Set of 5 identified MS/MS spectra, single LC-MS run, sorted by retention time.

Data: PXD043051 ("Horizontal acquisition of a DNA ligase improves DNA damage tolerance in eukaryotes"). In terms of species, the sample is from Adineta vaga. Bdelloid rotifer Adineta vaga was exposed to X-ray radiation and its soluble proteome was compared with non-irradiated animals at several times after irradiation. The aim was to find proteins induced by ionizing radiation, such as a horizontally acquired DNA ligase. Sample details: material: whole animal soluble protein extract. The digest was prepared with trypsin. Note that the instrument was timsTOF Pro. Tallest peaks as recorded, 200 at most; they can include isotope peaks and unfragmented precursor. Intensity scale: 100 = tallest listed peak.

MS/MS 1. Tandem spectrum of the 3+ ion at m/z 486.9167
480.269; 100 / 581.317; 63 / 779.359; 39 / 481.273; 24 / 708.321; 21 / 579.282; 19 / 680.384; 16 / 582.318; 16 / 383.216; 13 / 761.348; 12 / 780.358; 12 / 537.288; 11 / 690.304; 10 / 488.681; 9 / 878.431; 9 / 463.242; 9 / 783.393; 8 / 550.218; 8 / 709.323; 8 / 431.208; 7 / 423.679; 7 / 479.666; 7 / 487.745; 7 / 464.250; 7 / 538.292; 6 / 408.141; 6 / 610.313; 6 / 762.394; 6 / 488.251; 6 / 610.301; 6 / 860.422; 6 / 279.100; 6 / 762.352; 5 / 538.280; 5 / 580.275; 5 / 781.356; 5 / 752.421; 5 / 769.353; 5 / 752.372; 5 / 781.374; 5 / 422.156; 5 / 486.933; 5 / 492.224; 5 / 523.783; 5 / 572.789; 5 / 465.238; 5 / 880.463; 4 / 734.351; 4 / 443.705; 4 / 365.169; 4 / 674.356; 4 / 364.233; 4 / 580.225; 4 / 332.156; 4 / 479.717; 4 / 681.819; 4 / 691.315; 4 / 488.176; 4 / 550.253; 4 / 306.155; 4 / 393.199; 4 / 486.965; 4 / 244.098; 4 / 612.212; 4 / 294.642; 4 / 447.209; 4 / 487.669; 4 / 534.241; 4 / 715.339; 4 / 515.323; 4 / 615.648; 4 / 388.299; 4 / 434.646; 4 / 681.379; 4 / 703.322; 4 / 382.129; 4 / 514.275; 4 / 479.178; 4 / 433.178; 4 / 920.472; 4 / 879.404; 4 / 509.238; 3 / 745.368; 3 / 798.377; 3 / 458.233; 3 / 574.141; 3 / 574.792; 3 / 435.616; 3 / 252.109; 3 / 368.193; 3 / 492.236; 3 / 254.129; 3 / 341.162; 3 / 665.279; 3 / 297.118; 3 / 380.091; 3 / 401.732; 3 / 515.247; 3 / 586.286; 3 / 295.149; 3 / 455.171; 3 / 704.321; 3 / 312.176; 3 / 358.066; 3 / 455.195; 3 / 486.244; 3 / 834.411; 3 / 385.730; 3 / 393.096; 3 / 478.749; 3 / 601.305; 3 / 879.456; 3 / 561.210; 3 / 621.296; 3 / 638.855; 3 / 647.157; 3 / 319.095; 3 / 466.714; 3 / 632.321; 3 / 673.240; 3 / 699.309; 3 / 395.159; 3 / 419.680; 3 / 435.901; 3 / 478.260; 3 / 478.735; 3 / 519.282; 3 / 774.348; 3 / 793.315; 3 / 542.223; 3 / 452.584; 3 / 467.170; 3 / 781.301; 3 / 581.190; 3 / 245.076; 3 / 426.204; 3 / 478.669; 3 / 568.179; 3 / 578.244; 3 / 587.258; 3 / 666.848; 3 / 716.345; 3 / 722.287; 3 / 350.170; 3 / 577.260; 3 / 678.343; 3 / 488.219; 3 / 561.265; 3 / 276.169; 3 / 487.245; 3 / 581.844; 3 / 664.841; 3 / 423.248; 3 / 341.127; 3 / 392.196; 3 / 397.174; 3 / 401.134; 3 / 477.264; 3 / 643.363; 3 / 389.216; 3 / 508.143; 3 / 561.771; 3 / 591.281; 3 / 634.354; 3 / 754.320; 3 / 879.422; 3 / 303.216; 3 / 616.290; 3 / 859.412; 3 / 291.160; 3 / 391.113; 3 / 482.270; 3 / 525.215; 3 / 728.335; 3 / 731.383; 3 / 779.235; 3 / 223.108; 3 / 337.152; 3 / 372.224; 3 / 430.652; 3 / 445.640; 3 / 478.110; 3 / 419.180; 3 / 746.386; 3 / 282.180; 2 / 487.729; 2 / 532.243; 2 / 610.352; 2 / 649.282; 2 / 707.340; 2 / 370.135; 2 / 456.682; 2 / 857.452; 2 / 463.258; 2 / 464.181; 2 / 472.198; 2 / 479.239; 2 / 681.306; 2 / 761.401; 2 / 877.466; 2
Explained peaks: y2 (312.176); y3 (383.216); y4 (480.269); y5 (581.317); y5^2+ (291.160); y6 (680.384); y8 (880.463); b5 (579.282); b6 (708.321); b7 (779.359); b8 (878.431); y2-NH3 (295.149); y4-NH3 (463.242); b5-H2O (561.265); b6-H2O (690.304); b7-H2O (761.348); b8-H2O (860.422); b8-NH3^2+ (431.208); internal-DE (245.076); internal-YD (279.100); internal-PAH (306.155); internal-YDE (408.141); internal-AYDE (479.178); y4 13C (481.273); y5 13C (582.318); b6 13C (709.323); b7-H2O 13C (762.352); b7 13C (780.358); b7 13C2 (781.356)
Call: KTAYDEAVTPAHR
Conf.: 99%
Other contenders: n/a
Explained intensity: 42%

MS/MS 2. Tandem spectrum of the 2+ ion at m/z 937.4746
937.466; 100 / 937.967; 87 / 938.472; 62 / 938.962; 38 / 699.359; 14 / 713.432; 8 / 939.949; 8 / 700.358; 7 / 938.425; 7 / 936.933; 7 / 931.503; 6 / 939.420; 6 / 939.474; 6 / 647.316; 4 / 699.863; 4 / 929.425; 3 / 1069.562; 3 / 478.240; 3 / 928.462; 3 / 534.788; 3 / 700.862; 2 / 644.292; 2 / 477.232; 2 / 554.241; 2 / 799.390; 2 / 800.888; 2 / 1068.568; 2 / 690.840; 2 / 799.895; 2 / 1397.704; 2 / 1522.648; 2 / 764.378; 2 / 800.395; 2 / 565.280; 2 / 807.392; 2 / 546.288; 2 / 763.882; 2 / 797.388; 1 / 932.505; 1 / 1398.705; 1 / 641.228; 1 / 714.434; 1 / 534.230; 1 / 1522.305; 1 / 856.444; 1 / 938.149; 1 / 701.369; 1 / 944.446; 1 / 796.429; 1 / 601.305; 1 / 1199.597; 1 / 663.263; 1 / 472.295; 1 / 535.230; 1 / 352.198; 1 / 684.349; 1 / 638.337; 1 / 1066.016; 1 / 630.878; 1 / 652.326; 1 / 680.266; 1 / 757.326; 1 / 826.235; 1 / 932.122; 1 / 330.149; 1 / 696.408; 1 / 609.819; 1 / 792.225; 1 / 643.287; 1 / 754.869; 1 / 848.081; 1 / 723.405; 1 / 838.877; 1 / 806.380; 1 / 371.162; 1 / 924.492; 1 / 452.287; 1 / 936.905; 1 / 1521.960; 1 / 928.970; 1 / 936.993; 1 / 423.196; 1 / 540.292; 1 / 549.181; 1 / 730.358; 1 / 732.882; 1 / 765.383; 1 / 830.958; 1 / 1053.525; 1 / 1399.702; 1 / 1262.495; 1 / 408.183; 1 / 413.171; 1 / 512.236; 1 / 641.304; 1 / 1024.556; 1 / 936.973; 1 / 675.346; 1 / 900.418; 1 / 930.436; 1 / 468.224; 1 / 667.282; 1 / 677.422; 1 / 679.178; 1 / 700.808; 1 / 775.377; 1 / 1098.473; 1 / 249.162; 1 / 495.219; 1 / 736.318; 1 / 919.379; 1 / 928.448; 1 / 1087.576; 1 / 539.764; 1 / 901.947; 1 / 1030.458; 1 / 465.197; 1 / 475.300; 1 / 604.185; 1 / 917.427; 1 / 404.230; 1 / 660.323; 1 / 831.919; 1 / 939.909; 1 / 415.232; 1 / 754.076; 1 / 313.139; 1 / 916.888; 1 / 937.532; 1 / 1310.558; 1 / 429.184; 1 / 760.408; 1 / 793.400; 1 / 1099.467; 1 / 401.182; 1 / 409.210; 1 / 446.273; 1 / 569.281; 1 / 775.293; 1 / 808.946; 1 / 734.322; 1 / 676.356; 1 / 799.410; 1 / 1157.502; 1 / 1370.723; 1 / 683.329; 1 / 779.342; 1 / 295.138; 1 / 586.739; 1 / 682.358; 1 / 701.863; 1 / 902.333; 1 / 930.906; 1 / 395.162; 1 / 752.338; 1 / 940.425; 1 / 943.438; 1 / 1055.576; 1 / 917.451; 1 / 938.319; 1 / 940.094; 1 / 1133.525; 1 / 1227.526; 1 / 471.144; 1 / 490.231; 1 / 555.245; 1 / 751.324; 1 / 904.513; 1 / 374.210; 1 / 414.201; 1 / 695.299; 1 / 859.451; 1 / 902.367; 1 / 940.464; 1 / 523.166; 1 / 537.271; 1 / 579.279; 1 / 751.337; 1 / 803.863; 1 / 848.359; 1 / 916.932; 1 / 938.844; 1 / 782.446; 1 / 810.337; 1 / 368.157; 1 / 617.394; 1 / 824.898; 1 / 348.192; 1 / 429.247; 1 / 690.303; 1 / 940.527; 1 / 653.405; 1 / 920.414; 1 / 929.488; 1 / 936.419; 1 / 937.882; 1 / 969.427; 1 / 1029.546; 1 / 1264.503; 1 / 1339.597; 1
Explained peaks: y4 (446.273); y7 (713.432); y9 (931.503); y10 (1068.568); y10^2+ (534.788); y11 (1199.597); y13 (1397.704); y13^2+ (699.359); y14^2+ (763.882); y15^2+ (799.390); b3 (348.192); b4 (477.232); b6 (675.346); b7 (806.380); b8 (943.438); b9 (1030.458); y4-NH3 (429.247); y7-NH3 (696.408); y13-NH3^2+ (690.840); y14-H2O^2+ (754.869); a2 (249.162); prec-H2O^2+ (928.462); prec^2+ (937.466); internal-PTM (330.149); internal-PAVAL (452.287); internal-PTMHS (554.241); internal-PTMHS 13C (555.245); y13^2+ 13C (699.863); y7 13C (714.434); y14^2+ 13C (764.378); y15^2+ 13C (799.895); y15^2+ 13C2 (800.395); prec-H2O^2+ 13C (928.970); y9 13C (932.505); prec^2+ 13C (937.967); y13 13C (1398.705); y13 13C2 (1399.702)
Call: YIAEPTMHSMPAVALSR
Conf.: 99%
Other contenders: n/a
Explained intensity: 47%
Likely also present: YNQQIQEC(cam)MIFENR/2 at m/z 936.92, with b4 (534.230); b5 (647.316); b6 (775.377); y7 (969.427); y8 (1098.473)

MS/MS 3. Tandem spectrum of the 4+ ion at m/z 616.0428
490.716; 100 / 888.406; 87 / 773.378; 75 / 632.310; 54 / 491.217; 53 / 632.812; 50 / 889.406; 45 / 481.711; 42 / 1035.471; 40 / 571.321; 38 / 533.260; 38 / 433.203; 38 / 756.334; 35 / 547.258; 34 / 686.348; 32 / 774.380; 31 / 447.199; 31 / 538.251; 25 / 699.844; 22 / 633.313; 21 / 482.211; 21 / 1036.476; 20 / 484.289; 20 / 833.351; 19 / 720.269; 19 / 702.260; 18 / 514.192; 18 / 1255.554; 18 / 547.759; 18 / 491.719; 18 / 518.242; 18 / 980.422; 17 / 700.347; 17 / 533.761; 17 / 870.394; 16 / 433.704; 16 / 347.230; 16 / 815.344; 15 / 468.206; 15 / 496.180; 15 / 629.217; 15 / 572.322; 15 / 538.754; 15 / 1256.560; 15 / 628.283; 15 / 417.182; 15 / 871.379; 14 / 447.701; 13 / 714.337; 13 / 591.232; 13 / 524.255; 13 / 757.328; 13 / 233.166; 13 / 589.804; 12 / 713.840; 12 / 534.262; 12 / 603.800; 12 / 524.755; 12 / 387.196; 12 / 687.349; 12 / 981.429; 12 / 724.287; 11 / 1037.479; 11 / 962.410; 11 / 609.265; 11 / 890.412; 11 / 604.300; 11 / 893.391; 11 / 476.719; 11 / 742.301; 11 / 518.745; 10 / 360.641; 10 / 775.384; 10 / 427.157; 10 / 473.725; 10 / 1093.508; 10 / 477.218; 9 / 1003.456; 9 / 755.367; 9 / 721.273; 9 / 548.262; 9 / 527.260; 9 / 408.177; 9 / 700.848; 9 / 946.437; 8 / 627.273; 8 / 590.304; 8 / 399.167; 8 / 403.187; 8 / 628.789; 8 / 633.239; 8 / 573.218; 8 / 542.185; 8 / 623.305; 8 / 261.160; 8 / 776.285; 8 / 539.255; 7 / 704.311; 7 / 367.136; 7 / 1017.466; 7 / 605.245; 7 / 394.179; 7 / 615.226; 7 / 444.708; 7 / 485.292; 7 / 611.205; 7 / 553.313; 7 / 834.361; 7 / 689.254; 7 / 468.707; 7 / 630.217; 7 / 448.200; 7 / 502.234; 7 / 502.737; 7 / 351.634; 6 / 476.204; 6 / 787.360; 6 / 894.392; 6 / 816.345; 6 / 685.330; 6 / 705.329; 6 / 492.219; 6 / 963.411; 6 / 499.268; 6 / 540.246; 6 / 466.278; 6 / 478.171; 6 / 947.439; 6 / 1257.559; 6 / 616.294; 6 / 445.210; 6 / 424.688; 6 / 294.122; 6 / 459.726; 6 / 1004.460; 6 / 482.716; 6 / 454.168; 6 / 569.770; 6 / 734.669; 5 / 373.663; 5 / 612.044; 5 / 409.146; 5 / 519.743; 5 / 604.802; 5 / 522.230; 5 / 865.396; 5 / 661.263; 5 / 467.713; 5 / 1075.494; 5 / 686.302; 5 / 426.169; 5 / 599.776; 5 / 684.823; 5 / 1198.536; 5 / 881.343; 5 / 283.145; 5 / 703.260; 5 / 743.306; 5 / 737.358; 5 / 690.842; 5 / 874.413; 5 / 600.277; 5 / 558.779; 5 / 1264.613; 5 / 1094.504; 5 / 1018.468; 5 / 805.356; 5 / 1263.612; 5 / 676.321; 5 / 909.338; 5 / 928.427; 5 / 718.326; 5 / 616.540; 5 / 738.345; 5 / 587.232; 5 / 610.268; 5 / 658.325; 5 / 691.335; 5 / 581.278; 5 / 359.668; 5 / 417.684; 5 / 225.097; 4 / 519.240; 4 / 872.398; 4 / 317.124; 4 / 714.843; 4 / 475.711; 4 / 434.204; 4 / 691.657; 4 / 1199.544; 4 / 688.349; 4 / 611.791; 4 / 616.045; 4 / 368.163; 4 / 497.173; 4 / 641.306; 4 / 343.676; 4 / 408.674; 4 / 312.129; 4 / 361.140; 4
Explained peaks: y3 (347.230); y4 (484.289); y5 (571.321); y6 (686.348); y6^2+ (343.676); y7 (773.378); y7^2+ (387.196); y8 (888.406); y8^2+ (444.708); y9 (1035.471); y9^2+ (518.242); y10 (1198.536); y10^2+ (599.776); y11 (1255.554); y11^2+ (628.283); y12^2+ (684.823); y18^4+ (518.745); b2 (261.160); b4 (527.260); b5 (641.306); b6 (756.334); b7 (893.391); b7^2+ (447.199); b8 (980.422); b8^2+ (490.716); b9 (1093.508); b9^2+ (547.258); b10^2+ (603.800); b11 (1263.612); b11^2+ (632.310); b12^2+ (713.840); y4-H2O (466.278); y5-H2O (553.313); y7-H2O (755.367); y8-H2O (870.394); y8-NH3 (871.379); y9-H2O (1017.466); b8-H2O (962.410); b8-H2O^2+ (481.711); b9-H2O (1075.494); b9-H2O^2+ (538.251); b12-NH3^2+ (705.329); a2 (233.166); a4 (499.268); a7 (865.396); prec-NH3^4+ (611.791); prec^4+ (616.045); internal-HS (225.097); internal-SHS-H2O (294.122); internal-SHS (312.129); internal-HND (367.136); internal-GYF (368.163); internal-YFD (426.169); internal-SDSH (427.157); internal-NDHS (454.168); internal-EHND (496.180); y8^2+ 13C (445.210); b7^2+ 13C (447.701); b7^2+ 13C2 (448.200); b8-H2O^2+ 13C (482.211); b8-H2O^2+ 13C2 (482.716); y4 13C (485.292); b8^2+ 13C (491.217); b8^2+ 13C2 (491.719); b8^2+ 13C3 (492.219); b9-H2O^2+ 13C (538.754); b9-H2O^2+ 13C2 (539.255); b9^2+ 13C (547.759); b9^2+ 13C2 (548.262); y5 13C (572.322); y10^2+ 13C (600.277); b10^2+ 13C (604.300); b10^2+ 13C2 (604.802); prec-NH3^4+ 13C (612.044); prec^4+ 13C (616.294); prec^4+ 13C2 (616.540); y11^2+ 13C (628.789); b11^2+ 13C (632.812); b11^2+ 13C2 (633.313); y12^2+ 13C (685.330); y6 13C (687.349); y6 13C2 (688.349); b12^2+ 13C (714.337); b12^2+ 13C2 (714.843); y7 13C (774.380); y7 13C2 (775.384); y8 13C (889.406); y8 13C2 (890.412); b7 13C (894.392); b8-H2O 13C (963.411); b8 13C (981.429); y9-H2O 13C (1018.468); y9 13C (1036.476); y9 13C2 (1037.479); b9 13C (1094.504); y10 13C (1199.544); y11 13C (1256.560); y11 13C2 (1257.559); b11 13C (1264.613)
Call: FLEHNDHSIIGYFDSDSHSLK
Conf.: 99%
Other contenders: n/a
Explained intensity: 64%

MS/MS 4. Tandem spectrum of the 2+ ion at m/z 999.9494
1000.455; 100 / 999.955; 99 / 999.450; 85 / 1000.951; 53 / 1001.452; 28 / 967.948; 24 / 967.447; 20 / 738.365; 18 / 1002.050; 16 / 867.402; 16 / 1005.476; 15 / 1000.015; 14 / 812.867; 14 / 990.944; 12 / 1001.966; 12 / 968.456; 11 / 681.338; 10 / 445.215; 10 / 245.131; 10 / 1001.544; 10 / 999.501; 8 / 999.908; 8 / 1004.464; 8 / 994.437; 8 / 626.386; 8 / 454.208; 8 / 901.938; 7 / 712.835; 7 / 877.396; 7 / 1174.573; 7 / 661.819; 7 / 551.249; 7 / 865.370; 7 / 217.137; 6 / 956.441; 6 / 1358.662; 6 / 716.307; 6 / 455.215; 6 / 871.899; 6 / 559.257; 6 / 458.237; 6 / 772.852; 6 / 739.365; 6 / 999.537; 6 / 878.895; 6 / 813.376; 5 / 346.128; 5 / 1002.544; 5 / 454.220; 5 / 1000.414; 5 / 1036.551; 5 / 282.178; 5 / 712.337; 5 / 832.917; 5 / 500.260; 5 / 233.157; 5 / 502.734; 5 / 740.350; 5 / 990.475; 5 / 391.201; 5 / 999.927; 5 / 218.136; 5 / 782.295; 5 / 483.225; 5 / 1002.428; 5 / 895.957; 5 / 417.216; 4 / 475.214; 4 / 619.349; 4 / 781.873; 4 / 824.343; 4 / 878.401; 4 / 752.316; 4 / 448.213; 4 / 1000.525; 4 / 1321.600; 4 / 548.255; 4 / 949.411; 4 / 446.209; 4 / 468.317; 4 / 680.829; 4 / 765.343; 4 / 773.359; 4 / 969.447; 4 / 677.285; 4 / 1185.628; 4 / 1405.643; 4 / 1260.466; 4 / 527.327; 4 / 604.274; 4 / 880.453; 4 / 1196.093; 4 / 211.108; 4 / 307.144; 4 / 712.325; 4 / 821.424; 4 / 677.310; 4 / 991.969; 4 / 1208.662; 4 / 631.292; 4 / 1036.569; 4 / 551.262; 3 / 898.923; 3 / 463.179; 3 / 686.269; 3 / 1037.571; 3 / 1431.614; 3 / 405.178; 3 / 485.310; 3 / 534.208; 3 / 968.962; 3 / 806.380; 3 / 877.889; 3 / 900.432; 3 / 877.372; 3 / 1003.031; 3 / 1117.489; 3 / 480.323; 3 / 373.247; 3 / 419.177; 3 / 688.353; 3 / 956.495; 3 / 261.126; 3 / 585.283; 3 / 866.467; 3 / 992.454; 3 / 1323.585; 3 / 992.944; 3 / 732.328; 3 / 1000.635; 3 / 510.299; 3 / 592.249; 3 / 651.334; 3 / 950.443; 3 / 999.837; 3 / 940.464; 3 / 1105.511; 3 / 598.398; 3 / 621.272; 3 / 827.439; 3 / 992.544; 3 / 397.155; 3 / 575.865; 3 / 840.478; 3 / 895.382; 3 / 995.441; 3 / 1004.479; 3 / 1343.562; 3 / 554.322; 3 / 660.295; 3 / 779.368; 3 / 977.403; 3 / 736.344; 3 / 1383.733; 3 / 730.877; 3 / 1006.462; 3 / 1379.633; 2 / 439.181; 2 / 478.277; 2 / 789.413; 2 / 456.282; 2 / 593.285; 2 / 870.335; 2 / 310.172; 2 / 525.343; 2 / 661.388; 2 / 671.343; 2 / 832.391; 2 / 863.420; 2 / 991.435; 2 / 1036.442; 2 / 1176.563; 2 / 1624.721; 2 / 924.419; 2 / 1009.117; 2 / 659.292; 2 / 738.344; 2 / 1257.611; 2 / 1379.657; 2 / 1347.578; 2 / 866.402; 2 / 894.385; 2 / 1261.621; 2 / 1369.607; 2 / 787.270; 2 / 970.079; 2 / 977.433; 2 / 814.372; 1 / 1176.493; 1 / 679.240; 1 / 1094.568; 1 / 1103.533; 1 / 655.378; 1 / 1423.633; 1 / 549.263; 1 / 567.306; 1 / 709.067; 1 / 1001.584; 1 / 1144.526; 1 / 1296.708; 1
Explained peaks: y2 (307.144); y3 (454.208); y4 (567.306); y5 (681.338); y6 (738.365); y7 (867.402); y8 (1004.464); y8^2+ (502.734); y9 (1103.533); y10 (1174.573); y11 (1321.600); y14 (1624.721); y14^2+ (812.867); y15^2+ (877.396); b2 (245.131); b4 (445.215); b6 (677.310); b7 (824.343); b8 (895.382); b9 (994.437); b12^2+ (659.292); b13 (1431.614); b13^2+ (716.307); b14^2+ (772.852); y11-CH4SO (1257.611); y12-CH4SO (1358.662); y12-NH3 (1405.643); b8-H2O (877.372); a2 (217.137); a4 (417.216); prec-NH3^2+ (990.944); prec^2+ (999.450); y6 13C (739.365); b14^2+ 13C (773.359); y14^2+ 13C (813.376); b9 13C (995.441); y8 13C (1005.476)
Call: MLEAMTM(ox)AVHEGNIFC(cam)K isolated at M+1
Conf.: 90%
Other contenders: n/a
Explained intensity: 26%

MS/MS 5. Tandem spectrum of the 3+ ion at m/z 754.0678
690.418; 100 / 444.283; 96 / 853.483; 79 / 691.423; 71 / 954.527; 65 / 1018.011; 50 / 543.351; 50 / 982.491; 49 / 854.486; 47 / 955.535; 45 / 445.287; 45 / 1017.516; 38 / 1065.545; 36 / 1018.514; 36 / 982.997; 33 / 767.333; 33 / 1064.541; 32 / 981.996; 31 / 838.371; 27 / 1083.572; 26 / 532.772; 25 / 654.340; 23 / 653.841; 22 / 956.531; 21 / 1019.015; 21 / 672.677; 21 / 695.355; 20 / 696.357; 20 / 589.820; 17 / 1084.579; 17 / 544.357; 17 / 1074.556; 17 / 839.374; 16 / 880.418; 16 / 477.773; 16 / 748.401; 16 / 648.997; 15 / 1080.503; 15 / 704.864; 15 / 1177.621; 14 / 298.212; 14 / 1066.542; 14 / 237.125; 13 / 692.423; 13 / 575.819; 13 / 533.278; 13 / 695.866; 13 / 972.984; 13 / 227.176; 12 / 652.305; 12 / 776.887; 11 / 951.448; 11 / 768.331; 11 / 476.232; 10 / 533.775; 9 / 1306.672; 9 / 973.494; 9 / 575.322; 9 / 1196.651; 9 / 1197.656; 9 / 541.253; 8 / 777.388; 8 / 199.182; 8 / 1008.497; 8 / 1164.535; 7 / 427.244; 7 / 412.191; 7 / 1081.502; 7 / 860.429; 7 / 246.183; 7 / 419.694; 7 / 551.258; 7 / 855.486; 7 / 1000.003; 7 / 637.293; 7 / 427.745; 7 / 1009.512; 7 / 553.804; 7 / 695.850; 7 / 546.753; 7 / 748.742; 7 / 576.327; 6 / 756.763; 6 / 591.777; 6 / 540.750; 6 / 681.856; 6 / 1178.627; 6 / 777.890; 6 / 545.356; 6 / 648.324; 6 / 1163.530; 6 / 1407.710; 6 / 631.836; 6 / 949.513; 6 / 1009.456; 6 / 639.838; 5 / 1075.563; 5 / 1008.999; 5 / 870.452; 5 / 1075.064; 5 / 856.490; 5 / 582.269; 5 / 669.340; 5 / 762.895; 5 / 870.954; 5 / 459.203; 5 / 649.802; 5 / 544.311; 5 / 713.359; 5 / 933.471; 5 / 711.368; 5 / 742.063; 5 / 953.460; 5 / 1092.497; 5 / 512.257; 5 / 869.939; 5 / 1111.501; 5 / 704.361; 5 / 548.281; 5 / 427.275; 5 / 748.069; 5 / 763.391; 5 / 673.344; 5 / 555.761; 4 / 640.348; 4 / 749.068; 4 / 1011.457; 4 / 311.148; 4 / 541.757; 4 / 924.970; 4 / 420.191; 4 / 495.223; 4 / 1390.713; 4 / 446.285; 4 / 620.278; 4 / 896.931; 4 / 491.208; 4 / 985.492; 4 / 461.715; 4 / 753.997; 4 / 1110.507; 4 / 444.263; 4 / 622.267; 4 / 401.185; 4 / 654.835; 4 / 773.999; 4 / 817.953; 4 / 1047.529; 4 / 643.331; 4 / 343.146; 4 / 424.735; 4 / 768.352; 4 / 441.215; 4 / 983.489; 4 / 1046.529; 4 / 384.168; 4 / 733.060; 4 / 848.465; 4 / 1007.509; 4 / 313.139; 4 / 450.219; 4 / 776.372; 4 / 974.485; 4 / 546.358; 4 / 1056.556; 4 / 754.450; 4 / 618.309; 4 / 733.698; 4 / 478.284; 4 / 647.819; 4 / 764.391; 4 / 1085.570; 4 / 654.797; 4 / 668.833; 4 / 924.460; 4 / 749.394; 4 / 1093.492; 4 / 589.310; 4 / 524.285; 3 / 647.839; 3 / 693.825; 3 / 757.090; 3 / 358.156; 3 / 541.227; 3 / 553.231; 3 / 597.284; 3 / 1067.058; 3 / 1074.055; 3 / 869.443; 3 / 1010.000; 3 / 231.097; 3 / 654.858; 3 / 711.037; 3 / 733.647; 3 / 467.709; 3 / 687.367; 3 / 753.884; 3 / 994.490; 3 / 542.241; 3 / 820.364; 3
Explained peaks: y2 (246.183); y4 (444.283); y5 (543.351); y6 (690.418); y7 (853.483); y7^2+ (427.244); y8 (954.527); y8^2+ (477.773); y9 (1083.572); y10 (1196.651); y15^2+ (869.443); y16^2+ (933.471); y17^2+ (981.996); y18^2+ (1017.516); y19^2+ (1074.055); b2 (227.176); b3 (298.212); b8 (848.465); b8^2+ (424.735); b9 (949.513); b10 (1064.541); b10^2+ (532.772); b11 (1177.621); b11^2+ (589.310); b12 (1306.672); b12^2+ (653.841); b13 (1407.710); b13^2+ (704.361); y10-H2O^2+ (589.820); y11-NH3^2+ (647.839); y15-H2O^2+ (860.429); y16-H2O^2+ (924.460); y17-H2O^2+ (972.984); y18-H2O^2+ (1008.497); b10-H2O (1046.529); b10-NH3 (1047.529); b13-H2O^2+ (695.355); b14-H2O^2+ (776.887); a2 (199.182); prec-H2O^3+ (748.069); prec-NH3^3+ (748.401); internal-ET (231.097); internal-ETYF (541.227); internal-PQHST (551.258); internal-PQHSTT (652.305); y7^2+ 13C (427.745); y4 13C (445.287); b10^2+ 13C (533.278); b10^2+ 13C2 (533.775); y5 13C (544.357); y5 13C2 (545.356); y5 13C3 (546.358); b12^2+ 13C (654.340); b12^2+ 13C2 (654.835); y6 13C (691.423); y6 13C2 (692.423); b13-H2O^2+ 13C (695.850); prec-NH3^3+ 13C (748.742); b14-H2O^2+ 13C (777.388); b14-H2O^2+ 13C2 (777.890); y7 13C (854.486); y7 13C2 (855.486); y7 13C3 (856.490); y15^2+ 13C (869.939); y8 13C (955.535); y8 13C2 (956.531); y17-H2O^2+ 13C (973.494); y17^2+ 13C (982.491); y17^2+ 13C2 (982.997); y18-H2O^2+ 13C (1008.999); y18^2+ 13C (1018.011); y18^2+ 13C2 (1018.514); y18^2+ 13C3 (1019.015); b10 13C (1065.545); b10 13C2 (1066.542); y9 13C (1084.579); b11 13C (1178.627); y10 13C (1197.656)
Call: LLAPQHSTTDLETYFVPTVK
Conf.: 99%
Other contenders: n/a
Explained intensity: 66%